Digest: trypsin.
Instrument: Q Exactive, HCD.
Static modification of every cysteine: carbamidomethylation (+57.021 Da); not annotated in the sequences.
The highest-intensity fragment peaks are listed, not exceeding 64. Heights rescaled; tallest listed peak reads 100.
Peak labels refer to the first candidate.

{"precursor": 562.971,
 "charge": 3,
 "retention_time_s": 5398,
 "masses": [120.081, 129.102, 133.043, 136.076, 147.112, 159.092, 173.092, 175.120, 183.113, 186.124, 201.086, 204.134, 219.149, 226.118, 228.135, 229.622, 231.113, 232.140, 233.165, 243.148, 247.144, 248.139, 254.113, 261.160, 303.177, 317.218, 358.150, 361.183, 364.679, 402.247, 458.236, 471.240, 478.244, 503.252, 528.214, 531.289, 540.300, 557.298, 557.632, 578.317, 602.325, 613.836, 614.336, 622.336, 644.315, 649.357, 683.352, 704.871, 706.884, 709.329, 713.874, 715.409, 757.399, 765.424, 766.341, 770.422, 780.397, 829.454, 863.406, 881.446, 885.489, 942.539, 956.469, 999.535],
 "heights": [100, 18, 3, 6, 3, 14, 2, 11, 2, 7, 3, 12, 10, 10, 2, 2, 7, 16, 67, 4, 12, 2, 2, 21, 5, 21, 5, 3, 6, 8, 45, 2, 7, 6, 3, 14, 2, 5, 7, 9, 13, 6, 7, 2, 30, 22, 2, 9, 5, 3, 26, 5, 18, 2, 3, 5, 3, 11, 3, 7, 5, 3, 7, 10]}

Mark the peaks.
175.120 y1 +R | 232.140 y2 +G | 361.183 y3 +E | 458.236 y4 +P | 229.622 y4^2+ | 644.315 y5 +W | 757.399 y6 +L | 885.489 y7 +K | 999.535 y8 +N | 578.317 y10^2+ +GV | 613.836 y11^2+ +A | 649.357 y12^2+ +A | 713.874 y13^2+ +E | 770.422 y14^2+ +L | 261.160 b2 +FL | 704.871 y13-H2O^2+ | 243.148 b2-H2O | 233.165 a2 | 557.298 prec-NH3^3+ | 173.092 int(EA-CO) | 201.086 int(EA) | 228.135 int(AGV) | 120.081 imm(F) | 159.092 imm(W) | 557.632 prec-NH3^3+ isotope | 614.336 y11^2+ isotope

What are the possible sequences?
- FLEAAGVNKLWPEGR [0.99]

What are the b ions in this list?
b2.